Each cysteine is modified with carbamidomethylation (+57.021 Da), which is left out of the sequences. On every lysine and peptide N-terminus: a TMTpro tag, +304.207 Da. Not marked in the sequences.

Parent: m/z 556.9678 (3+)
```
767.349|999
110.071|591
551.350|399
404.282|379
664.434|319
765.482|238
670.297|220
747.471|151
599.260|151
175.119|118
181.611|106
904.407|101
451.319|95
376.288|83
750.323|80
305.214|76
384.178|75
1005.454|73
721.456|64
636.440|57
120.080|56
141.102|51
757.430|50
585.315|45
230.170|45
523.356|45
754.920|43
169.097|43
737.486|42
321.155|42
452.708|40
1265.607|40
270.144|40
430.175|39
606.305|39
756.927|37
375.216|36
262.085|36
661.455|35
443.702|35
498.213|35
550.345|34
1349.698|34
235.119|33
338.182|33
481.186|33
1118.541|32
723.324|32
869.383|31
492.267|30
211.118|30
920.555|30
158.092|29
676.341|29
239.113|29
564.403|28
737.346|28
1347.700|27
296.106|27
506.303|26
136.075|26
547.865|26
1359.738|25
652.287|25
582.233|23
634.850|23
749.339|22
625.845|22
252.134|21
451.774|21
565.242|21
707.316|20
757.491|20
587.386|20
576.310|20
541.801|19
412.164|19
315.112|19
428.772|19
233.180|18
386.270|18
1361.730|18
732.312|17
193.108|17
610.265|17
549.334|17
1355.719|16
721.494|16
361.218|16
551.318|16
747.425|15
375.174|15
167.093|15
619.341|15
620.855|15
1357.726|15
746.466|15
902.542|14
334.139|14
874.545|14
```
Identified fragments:
175.119,y1
338.182,y2
498.213,y3
599.260,y4
670.297,y5
767.349,y6
384.178,y6++
904.407,y7
452.708,y7++
1005.454,y8
1118.541,y9
1265.607,y10
404.282,b1
551.350,b2
664.434,b3
765.482,b4
902.542,b5
451.774,b5++
158.092,y1-NH3
321.155,y2-NH3
481.186,y3-NH3
582.233,y4-NH3
652.287,y5-H2O
749.339,y6-H2O
750.323,y6-NH3
375.174,y6-H2O++
443.702,y7-H2O++
747.471,b4-H2O
376.288,a1
523.356,a2
636.440,a3
737.486,a4
874.545,a5
141.102,int. PA-CO
169.097,int. PA
211.118,int. TH-CO
235.119,int. HP
239.113,int. TH
252.134,int. PAT-H2O
262.085,int. TC
270.144,int. PAT
430.175,int. PATC
110.071,imm H
120.080,imm F
136.075,imm Y
305.214,whole tag
Sequence: VFLTHPATCYR
Probability: 99%
Mass error: +2.2 ppm; Share of listed intensity explained: 77%; Bonds covered: 10 of 10; Protein: von Willebrand factor A domain-containing protein 2 (VWA2, Q5GFL6); Position in protein: 282-292; Neutral mass: 1667.882 Da; Stretches of unproven order: none

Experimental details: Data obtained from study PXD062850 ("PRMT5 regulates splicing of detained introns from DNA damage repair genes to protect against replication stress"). The sample derives from Homo sapiens. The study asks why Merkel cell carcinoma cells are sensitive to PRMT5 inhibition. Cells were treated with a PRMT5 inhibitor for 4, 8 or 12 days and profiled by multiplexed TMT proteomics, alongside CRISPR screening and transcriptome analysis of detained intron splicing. Recorded for this sample: material: Merkel cell carcinoma cells. Cleavage enzyme: trypsin. Instrument: Orbitrap Eclipse; fragmentation: HCD.